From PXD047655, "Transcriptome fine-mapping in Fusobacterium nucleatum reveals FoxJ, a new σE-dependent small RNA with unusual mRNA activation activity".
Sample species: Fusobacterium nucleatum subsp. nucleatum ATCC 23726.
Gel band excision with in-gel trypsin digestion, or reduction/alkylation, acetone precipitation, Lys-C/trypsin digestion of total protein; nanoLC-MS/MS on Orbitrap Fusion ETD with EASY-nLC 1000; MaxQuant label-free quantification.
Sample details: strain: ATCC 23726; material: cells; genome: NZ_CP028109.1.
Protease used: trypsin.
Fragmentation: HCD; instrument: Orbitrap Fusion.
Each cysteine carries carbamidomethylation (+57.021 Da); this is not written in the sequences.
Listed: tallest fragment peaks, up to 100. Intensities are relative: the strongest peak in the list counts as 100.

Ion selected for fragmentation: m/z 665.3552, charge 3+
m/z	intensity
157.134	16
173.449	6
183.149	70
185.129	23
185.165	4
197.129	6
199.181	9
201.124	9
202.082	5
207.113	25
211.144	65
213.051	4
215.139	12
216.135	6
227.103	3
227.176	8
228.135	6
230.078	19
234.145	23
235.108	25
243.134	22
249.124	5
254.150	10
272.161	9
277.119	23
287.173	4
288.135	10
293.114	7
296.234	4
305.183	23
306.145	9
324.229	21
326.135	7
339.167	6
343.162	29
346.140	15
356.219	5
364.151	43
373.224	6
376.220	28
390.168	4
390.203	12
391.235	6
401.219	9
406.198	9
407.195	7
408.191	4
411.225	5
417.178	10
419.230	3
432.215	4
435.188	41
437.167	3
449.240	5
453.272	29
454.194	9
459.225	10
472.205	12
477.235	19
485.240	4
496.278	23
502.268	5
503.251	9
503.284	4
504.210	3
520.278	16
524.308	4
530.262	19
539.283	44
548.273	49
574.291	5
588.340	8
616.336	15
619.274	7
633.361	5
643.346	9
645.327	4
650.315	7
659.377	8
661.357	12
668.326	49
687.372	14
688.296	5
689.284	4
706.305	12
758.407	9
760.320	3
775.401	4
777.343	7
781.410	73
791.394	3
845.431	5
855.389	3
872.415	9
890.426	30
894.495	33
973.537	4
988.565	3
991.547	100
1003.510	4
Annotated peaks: 991.547: y9, 781.410: y7, 183.149: internal IP-CO, 211.144: internal IP, 548.273: b5, 668.326: y6, 539.283: y5, 364.151: internal SFE, 435.188: internal ASFE, 894.495: y8, 890.426: b8, 453.272: internal PLIE, 343.162: internal IND, 376.220: y4, 235.108: internal SF, 207.113: internal SF-CO, 496.278: y9++, 234.145: y2, 277.119: internal FE, 185.129: b2, 305.183: y3, 243.134: internal EI, 324.229: internal IPL, 530.262: b5-H2O, 230.078: internal ND, 477.235: internal SFEI, 520.278: a5, 157.134: a2, 616.336: internal PLIEY, 346.140: internal SFE-H2O, 687.372: internal PLIEYA, 472.205: internal EIND, 661.357: b6, 215.139: internal EI-CO, 390.203: internal FEI, 254.150: b3-H2O, 288.135: internal ASF-H2O, 199.181: internal LI-CO, 272.161: b3, 406.198: internal IEY, 643.346: b6-H2O, 401.219: b4-H2O, 306.145: internal ASF, 872.415: b8-H2O, 227.176: internal LI, 650.315: y6-H2O, 293.114: internal EY, 216.135: y2-H2O, 228.135: internal IN, 391.235: a4, 633.361: a6, 356.219: internal LIE, 202.082: internal ND-CO, 249.124: internal FE-CO, 973.537: y9-H2O, 775.401: b7, 1003.510: b9, 287.173: y3-H2O, 419.230: b4
ID: IASFEINDIPLIEYAASK
Probability: 99%
Lower-ranked matches: none
Molecular formula: C92H144N20O29
Monoisotopic mass: 1993.0408 Da
Share of listed intensity explained: 84%
Bond coverage: 15 of 17
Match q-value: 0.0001
From protein: Pseudaminic acid synthase (pseI, D5RFF8)
Position in protein: 286-303
Order taken from the database: I1-A2, S17-K18